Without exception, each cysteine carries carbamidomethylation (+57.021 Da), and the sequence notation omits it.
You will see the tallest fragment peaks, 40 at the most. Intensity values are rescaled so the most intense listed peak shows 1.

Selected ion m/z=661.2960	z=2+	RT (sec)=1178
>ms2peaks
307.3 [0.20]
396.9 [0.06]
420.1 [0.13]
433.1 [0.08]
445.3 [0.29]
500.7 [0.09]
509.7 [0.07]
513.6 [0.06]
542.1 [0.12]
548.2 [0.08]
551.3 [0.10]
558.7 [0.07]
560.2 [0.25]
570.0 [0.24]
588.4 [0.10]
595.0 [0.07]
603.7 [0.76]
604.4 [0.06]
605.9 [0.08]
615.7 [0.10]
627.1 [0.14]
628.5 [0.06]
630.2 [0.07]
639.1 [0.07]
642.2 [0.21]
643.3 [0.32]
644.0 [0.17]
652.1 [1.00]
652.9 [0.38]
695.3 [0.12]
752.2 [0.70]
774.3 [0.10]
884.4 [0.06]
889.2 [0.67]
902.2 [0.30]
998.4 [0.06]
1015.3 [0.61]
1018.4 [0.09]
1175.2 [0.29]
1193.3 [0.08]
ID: DSTEHGFQLCK
Certainty: almost certain, 99%
Alternatives: nothing close
Modifications: only the fixed ones | Molecular formula: C55H84N16O20S | Calculated monoisotopic mass: 1320.5769 Da | Precursor mass error: +0.5 ppm | Explained intensity: 71% | Bond coverage: 10 of 10 | Protein match: Aldehyde-alcohol dehydrogenase (C8U37_1337, A0A2T5I843) | Position in protein: 361-371
Fragment matches: precursor-H2O 2+ 652.1, y10 2+ 603.7, y6 752.2, y7 889.2, b9 1015.3, b8 902.2, y7 2+ 445.3, y9 2+ 560.2, b5 570.0, b6 627.1, y3 420.1, y5 695.3, y9-H2O 2+ 551.3, b10 2+ 588.4, b7 774.3, y8 1018.4, y8-H2O 2+ 500.7, y4 548.2, b4 433.1, y8 2+ 509.7, b9-NH3 998.4, b8-H2O 884.4

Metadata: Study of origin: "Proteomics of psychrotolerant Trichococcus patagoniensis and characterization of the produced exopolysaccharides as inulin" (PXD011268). Material from Trichococcus patagoniensis was analysed. Sample conditions: strain: DSM 18806T; material: cells; treatment: growth at 30 °C; extract: French press lysate, in-gel tryptic digest; fraction: gel slice a. Protease: trypsin. These are CID spectra acquired on LTQ Orbitrap. Fragment m/z values are accurate only to about 0.5.